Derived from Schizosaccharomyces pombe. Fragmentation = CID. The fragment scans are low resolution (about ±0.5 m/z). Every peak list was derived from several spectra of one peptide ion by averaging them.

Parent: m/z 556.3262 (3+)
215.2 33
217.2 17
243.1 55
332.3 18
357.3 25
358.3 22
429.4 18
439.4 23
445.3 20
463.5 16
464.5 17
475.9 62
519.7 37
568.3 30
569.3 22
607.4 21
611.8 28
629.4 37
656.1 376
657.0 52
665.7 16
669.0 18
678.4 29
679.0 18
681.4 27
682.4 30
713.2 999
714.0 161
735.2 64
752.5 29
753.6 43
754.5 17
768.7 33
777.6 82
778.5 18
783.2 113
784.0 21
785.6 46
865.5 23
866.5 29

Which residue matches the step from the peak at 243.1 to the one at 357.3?
The gap is 114.2, which matches asparagine (N), residue mass 114.0.

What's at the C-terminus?
K, lysine.

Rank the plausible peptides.
LENPARPFLAILGGAK
How sure: near certain
Alternatives: none

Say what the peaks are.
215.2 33 a2
217.2 17 unassigned
243.1 55 b2
332.3 18 unassigned
357.3 25 b3
358.3 22 unassigned
429.4 18 unassigned
439.4 23 unassigned
445.3 20 unassigned
463.5 16 unassigned
464.5 17 unassigned
475.9 62 unassigned
519.7 37 unassigned
568.3 30 unassigned
569.3 22 unassigned
607.4 21 y12(2+)
611.8 28 b11(2+)
629.4 37 y7
656.1 376 y13(2+)
657.0 52 unassigned
665.7 16 unassigned
669.0 18 unassigned
678.4 29 unassigned
679.0 18 unassigned
681.4 27 b6
682.4 30 unassigned
713.2 999 y14(2+)
714.0 161 unassigned
735.2 64 unassigned
752.5 29 unassigned
753.6 43 unassigned
754.5 17 unassigned
768.7 33 unassigned
777.6 82 y15(2+)
778.5 18 unassigned
783.2 113 unassigned
784.0 21 unassigned
785.6 46 unassigned
865.5 23 unassigned
866.5 29 unassigned